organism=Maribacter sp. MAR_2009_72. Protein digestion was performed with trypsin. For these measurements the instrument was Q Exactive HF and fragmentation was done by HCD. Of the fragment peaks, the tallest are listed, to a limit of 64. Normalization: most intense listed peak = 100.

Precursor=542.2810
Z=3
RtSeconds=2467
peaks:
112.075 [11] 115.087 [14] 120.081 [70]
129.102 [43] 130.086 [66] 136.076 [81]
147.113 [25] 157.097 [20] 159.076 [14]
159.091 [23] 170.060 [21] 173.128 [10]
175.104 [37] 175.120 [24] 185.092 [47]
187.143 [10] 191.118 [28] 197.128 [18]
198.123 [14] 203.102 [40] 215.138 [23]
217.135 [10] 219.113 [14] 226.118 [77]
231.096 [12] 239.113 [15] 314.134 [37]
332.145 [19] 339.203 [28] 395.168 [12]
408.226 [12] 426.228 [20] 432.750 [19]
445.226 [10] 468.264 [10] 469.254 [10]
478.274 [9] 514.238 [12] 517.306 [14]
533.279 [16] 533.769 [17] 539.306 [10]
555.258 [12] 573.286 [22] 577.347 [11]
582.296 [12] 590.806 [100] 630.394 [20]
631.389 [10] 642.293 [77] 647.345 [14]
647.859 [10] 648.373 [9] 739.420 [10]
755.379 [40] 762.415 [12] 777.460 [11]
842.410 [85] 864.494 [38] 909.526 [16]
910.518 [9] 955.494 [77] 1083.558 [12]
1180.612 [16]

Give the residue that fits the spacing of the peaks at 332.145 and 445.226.
Here the gap is 113.081, a match for leucine or isoleucine (L/I) with its residue mass of 113.084.

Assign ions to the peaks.
175.120: y1; 426.228: y3; 555.258: y4; 642.293: y5; 755.379: y6; 842.410: y7; 955.494: y8; 1083.558: y9; 1180.612: y10; 590.806: y10 2+; 647.345: y11 2+; 203.102: b2; 332.145: b3; 445.226: b4; 469.254: y8-H2O 2+; 533.279: y9-H2O 2+; 533.769: y9-NH3 2+; 582.296: y10-NH3 2+; 185.092: b2-H2O; 314.134: b3-H2O; 175.104: a2; 198.123: int PQ-CO; 226.118: int PQ; 231.096: int TE; 339.203: int LPQ

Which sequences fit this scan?
TTELPQLSISENHR, firm

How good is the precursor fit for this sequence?
Referenced to the computed m/z of 542.2812, the error is -0.3 ppm.

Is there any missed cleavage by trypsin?
No.

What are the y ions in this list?
y1, y3, y4, y5, y6, y7, y8, y9, y10 and y11.

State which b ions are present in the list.
b2, b3 and b4.